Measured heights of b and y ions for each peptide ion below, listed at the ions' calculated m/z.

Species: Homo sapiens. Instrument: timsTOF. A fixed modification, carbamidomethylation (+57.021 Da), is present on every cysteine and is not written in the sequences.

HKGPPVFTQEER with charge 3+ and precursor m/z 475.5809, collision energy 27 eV
304.16 529 y(2)
308.68 805 b(6)^2
420.24 522 b(4)
433.20 999 y(3)
561.26 179 y(4)
616.36 403 b(6)
625.81 604 b(11)^2
662.31 298 y(5)
809.38 604 y(6)

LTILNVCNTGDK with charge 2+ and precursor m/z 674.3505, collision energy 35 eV
319.16 999 y(3)
328.22 447 b(3)
420.21 747 y(4)
534.25 629 y(5)
694.28 510 y(6)
793.35 768 y(7)
907.39 286 y(8)
1020.48 356 y(9)
1086.56 175 b(10)
1133.56 349 y(10)

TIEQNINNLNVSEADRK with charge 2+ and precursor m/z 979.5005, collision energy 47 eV
303.21 757 y(2)
489.28 534 y(4)
586.28 999 b(5)
699.37 543 b(6)
705.35 669 y(6)
804.42 882 y(7)
813.41 805 b(7)
918.46 417 y(8)
927.45 931 b(8)
1031.55 562 y(9)
1145.59 456 y(10)
1259.63 437 y(11)